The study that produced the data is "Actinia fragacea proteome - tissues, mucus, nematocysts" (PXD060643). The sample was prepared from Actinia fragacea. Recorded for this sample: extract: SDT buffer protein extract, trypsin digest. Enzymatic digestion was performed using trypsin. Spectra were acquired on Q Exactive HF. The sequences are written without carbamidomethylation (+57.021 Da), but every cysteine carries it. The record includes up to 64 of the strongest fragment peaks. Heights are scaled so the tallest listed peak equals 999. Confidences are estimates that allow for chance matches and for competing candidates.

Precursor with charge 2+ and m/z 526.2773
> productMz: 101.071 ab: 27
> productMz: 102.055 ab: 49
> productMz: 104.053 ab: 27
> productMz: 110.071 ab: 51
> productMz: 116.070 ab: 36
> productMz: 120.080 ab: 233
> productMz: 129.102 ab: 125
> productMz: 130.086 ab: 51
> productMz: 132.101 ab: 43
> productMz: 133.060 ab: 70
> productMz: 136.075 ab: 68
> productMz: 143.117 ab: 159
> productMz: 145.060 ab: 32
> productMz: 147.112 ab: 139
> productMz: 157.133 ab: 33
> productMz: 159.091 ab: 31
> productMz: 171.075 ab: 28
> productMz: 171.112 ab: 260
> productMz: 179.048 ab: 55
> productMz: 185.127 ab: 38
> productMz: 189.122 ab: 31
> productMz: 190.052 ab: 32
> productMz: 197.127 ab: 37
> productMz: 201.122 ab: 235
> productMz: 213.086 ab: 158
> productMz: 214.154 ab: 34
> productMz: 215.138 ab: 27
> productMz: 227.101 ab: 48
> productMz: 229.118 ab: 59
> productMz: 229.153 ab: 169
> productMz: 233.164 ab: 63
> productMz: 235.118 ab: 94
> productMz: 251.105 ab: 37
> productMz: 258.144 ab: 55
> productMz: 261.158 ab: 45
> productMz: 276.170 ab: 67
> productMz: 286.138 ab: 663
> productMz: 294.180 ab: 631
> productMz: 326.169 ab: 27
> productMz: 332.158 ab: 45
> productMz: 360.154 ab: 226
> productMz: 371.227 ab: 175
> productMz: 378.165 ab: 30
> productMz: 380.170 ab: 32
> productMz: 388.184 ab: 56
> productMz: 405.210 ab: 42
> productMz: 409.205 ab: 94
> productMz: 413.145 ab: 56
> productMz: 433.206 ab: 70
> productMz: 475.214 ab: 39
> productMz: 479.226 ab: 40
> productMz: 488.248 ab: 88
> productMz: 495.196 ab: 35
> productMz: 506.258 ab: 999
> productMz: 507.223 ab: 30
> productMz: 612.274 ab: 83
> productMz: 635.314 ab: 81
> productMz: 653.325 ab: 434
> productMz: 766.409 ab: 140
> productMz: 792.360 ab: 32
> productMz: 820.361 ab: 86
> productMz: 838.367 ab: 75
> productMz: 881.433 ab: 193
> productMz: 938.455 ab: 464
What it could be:
#1 LGDIFPDFK | 99%
Modified residues: none
Formula: C51H74N10O14
Calculated mass: 1050.5386 Da
Matched intensity: 75%
Backbone bonds with an ion: 8 of 8
Protein: Peroxiredoxin-6-like (LOC116304834, A0A6P8IU89)
Location: 4-12
Termini: one end was not made by the enzyme
Fragment ions:
* 120.080 = immonium F
* 129.102 = y1-H2O
* 130.086 = y1-NH3
* 143.117 = a2
* 147.112 = y1
* 171.112 = b2
* 201.122 = int. DI-CO
* 213.086 = int. PD
* 229.118 = int. DI
* 233.164 = int. IF-CO
* 258.144 = a3
* 261.158 = int. IF
* 276.170 = y2-H2O
* 286.138 = b3
* 294.180 = y2
* 360.154 = int. FPD
* 409.205 = y3
* 433.206 = int. GDIF
* 488.248 = y4-H2O
* 506.258 = y4
* 507.223 = int. FPDF
* 635.314 = y5-H2O
* 653.325 = y5
* 766.409 = y6
* 881.433 = y7
* 938.455 = y8